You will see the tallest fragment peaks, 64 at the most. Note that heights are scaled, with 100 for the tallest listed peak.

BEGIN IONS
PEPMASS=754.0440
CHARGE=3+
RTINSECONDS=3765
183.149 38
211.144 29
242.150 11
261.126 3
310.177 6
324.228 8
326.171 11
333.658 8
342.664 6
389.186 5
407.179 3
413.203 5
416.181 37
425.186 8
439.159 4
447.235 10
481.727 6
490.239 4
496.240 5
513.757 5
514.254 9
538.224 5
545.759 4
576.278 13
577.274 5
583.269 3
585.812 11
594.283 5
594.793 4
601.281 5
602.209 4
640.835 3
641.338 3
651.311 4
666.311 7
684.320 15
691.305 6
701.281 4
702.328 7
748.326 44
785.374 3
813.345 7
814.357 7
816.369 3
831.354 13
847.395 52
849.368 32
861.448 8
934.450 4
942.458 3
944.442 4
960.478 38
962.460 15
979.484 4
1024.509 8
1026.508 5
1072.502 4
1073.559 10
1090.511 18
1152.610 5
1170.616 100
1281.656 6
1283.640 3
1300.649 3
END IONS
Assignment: PLDSTSTM[Oxidation]LQPLIVGDEHYK, 99%
PTMs: oxidation on M8
Calculated mass: 2259.1093 Da
Precursor error: +0.4 ppm
Explained intensity: 75%
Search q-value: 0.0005
Organism: Ectocarpus siliculosus
Measured neutral mass: 2259.110 Da
Termini: one end was not made by the enzyme
Ion assignments: 183.149: a2, 211.144: b2, 242.150: int(LQ), 261.126: int(M[Oxidation]L), 310.177: y2, 324.228: int(PLI), 326.171: b3, 389.186: int(M[Oxidation]LQ), 413.203: b4, 439.159: int(GDEH), 447.235: y3, 496.240: b5-H2O, 514.254: b5, 576.278: y4, 583.269: b6-H2O, 585.812: y10²⁺, 601.281: b6, 640.835: y11-H2O²⁺, 641.338: y11-H2O²⁺ iso1, 684.320: b7-H2O, 691.305: y5, 702.328: b7, 748.326: y6, 785.374: b8-CH4SO, 831.354: b8-H2O, 847.395: y7, 849.368: b8, 944.442: b9-H2O, 960.478: y8, 1026.508: b10-CH4SO, 1072.502: b10-H2O, 1073.559: y9, 1090.511: b10, 1152.610: y10-H2O, 1170.616: y10, 1281.656: y11-NH3, 1300.649: b12

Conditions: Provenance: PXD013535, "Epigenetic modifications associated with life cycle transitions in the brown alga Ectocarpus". Biological source: Ectocarpus siliculosus. Enzymatic digestion was performed using trypsin. The measurements used Q Exactive HF-X as the mass spectrometer and HCD for fragmentation.